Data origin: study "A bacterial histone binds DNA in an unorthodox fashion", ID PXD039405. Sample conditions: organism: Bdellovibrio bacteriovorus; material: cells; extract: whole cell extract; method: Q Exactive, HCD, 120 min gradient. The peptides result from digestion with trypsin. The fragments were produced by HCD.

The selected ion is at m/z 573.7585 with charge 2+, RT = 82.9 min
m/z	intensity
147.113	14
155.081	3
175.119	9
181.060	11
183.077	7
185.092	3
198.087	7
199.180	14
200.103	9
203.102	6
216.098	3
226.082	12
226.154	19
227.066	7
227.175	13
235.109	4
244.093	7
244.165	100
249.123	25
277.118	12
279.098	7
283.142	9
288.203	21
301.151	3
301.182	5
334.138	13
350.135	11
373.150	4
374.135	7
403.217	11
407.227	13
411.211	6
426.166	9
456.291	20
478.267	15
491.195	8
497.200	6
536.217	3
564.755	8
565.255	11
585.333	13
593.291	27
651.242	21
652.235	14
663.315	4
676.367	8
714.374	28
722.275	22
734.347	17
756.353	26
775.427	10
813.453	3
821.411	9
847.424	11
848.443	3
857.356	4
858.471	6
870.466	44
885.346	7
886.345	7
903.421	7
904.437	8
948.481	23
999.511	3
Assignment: QDFYDAYPK - near certain
Formula: C54H71N11O17; Calculated mass: 1145.5029 Da; Matched intensity: 46%; Backbone bonds with an ion: 7 of 8; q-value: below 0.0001; Taxon: Bdellovibrio bacteriovorus
Fragment annotation: 244.17 = y2 | 593.29 = y5 | 756.35 = y6 | 722.28 = b6-H2O | 651.24 = b5-H2O | 226.15 = y2-H2O | 478.27 = y4 | 147.11 = y1 | 407.23 = y3 | 226.08 = b2-H2O | 350.14 = YDA internal | 426.17 = DFY internal | 564.76 = precursor-H2O²⁺ | 903.42 = y7 | 279.10 = YD internal | 227.07 = b2-NH3 | 886.35 = b7-H2O+i | 244.09 = b2 | 885.35 = b7-H2O | 374.14 = b3-NH3 | 497.20 = FYDA internal | 235.11 = AY internal | 373.15 = b3-H2O | 216.10 = a2 | 536.22 = b4-H2O
Probable co-eluting peptide: FEGVEEPLAR (2+), giving 175.12 = y1 | 277.12 = b2 | 334.14 = b3 | 456.29 = y4 | 585.33 = y5 | 714.37 = y6 | 870.47 = y8 | 999.51 = y9